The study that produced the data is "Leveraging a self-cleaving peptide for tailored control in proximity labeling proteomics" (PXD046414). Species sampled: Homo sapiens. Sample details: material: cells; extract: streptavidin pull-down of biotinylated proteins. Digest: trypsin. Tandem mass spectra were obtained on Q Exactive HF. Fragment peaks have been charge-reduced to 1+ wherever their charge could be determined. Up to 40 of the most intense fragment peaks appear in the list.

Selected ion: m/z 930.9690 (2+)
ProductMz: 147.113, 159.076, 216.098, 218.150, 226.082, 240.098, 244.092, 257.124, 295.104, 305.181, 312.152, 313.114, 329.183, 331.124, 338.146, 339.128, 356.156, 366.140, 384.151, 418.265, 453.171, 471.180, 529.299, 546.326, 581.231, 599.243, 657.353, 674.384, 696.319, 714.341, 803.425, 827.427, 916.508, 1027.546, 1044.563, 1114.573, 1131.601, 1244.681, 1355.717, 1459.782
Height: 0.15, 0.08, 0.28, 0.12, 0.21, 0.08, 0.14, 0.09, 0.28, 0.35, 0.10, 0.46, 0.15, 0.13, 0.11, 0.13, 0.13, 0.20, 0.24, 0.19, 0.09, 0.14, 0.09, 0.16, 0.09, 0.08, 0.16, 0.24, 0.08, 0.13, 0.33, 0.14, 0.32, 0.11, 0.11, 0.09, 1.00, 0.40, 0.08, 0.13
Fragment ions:
- 147.113: y1+
- 218.150: y2+
- 305.181: y3+
- 418.265: y4+
- 546.326: y5+
- 674.384: y6+
- 803.425: y7+
- 916.508: y8+
- 1044.563: y9+
- 1131.601: y10+
- 1244.681: y11+
- 1459.782: y13+
- 244.092: b2+
- 331.124: b3+
- 529.299: y5-NH3+
- 657.353: y6-NH3+
- 1027.546: y9-NH3+
- 1114.573: y10-NH3+
- 1355.717: y12-NH3+
- 226.082: b2-H2O+
- 313.114: b3-H2O+
- 384.151: b4-H2O+
- 471.180: b5-H2O+
- 599.243: b6-H2O+
- 216.098: a2+
- 159.076: int. SA
- 257.124: int. QQ
- 329.183: int. SQI
Peptide call: ENSASQISQLEQQLSAK
Certainty: very high, 99%
Theoretical neutral mass: 1859.9225 Da | Matched intensity: 79% | Cleavages seen: 14 of 16 | From protein: Homeobox protein cut-like 1 (CUX1, P39880) | Protein positions: 318-334 | Protein's organism: Homo sapiens